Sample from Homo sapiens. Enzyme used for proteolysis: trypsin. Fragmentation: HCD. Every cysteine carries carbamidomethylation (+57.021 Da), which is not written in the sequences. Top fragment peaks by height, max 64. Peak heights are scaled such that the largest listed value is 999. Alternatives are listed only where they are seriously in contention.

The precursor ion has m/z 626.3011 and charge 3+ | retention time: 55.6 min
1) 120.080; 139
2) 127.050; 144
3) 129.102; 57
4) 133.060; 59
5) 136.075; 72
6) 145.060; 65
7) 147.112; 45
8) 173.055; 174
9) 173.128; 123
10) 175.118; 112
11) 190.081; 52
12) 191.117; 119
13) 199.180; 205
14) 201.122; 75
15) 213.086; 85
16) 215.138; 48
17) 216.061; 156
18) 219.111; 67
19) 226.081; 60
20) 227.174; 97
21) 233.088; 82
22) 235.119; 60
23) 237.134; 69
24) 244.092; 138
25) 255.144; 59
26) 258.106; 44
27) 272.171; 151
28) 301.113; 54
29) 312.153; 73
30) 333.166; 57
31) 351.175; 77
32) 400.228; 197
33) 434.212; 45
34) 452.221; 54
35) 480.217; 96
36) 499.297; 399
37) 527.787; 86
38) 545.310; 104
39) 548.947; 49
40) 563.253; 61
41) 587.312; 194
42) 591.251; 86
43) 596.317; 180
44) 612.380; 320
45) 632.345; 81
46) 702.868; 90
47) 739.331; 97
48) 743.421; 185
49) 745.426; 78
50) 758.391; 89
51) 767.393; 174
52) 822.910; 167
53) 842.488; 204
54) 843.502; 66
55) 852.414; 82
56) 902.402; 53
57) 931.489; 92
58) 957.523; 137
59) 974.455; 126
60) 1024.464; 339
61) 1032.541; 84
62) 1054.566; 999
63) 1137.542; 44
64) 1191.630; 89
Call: [Carbamyl]-GDQENVHPDVMLVQPR (confident, 99%)
Molecular formula: C78H125N25O27S
Calculated monoisotopic mass: 1875.8897 Da
Precursor mass error: -4.4 ppm
Cleavages seen: 13 of 15
Observed mass: 1875.881 Da
Residues whose order the peaks leave open: G1-D2, N5-V6
What each peak is: y1 at 175.118, internal PD at 213.086, b2 at 216.061, internal HP at 235.119, internal VH at 237.134, internal DQ at 244.092, y2-NH3 at 255.144, internal QE at 258.106, y2 at 272.171, internal PDV at 312.153, internal NVH at 351.175, y3 at 400.228, internal ENVH at 480.217, y4 at 499.297, y9(2+) at 527.787, y10-H2O(2+) at 587.312, y10(2+) at 596.317, y5 at 612.380, y12(2+) at 702.868, b13(2+) at 739.331, y6 at 743.421, y13-H2O(2+) at 758.391, y13(2+) at 767.393, y14-NH3(2+) at 822.910, y7 at 842.488, y8 at 957.523, y9 at 1054.566, y10 at 1191.630